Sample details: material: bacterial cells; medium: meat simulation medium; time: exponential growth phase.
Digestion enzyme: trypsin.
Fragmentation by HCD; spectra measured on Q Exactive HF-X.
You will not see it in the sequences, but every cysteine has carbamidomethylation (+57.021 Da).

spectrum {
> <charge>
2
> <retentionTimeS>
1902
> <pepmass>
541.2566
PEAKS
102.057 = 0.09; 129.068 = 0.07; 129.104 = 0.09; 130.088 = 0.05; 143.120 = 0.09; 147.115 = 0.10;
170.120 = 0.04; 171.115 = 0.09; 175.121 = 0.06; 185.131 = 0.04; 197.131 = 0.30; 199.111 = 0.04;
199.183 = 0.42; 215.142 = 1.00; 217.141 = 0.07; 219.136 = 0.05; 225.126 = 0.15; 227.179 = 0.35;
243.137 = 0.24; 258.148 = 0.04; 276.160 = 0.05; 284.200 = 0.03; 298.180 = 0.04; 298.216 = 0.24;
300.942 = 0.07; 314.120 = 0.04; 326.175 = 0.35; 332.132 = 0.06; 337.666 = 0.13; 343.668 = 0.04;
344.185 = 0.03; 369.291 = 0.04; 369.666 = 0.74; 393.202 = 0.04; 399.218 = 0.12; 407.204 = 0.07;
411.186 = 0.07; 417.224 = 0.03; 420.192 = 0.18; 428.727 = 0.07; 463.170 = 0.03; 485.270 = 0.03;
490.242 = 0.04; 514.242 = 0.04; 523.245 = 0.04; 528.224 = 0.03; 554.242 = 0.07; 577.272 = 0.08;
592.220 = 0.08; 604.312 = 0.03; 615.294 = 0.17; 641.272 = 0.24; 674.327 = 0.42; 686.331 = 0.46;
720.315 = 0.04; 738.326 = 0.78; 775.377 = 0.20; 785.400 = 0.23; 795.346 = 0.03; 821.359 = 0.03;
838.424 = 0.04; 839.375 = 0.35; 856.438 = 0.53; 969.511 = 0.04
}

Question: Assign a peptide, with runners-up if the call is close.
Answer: EITPSM(+15.99)MEK (confidence 90%) / EITPSMM(+15.99)EK (confidence 5%)

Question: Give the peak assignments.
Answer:
147.115 → y1
276.160 → y2
407.204 → y3
554.242 → y4
641.272 → y5
738.326 → y6
369.666 → y6²⁺
839.375 → y7
420.192 → y7²⁺
243.137 → b2
344.185 → b3
129.104 → y1-H2O
130.088 → y1-NH3
258.148 → y2-H2O
490.242 → y4-CH4SO
577.272 → y5-CH4SO
674.327 → y6-CH4SO
720.315 → y6-H2O
337.666 → y6-CH4SO²⁺
775.377 → y7-CH4SO
821.359 → y7-H2O
411.186 → y7-H2O²⁺
225.126 → b2-H2O
326.175 → b3-H2O
102.057 → a1
215.142 → a2
171.115 → int(TP-CO)
199.111 → int(TP)
314.120 → int(PSM(+15.99)-H2O)
332.132 → int(PSM(+15.99))
592.220 → int(PSM(+15.99)ME)

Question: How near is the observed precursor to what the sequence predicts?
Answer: Using the theoretical m/z of 541.2488, one obtains an error of +14.3 ppm.

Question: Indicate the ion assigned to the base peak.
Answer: Ion a2 is the peak at m/z 215.142: the first 2 residues (EI), charge 1+, minus CO.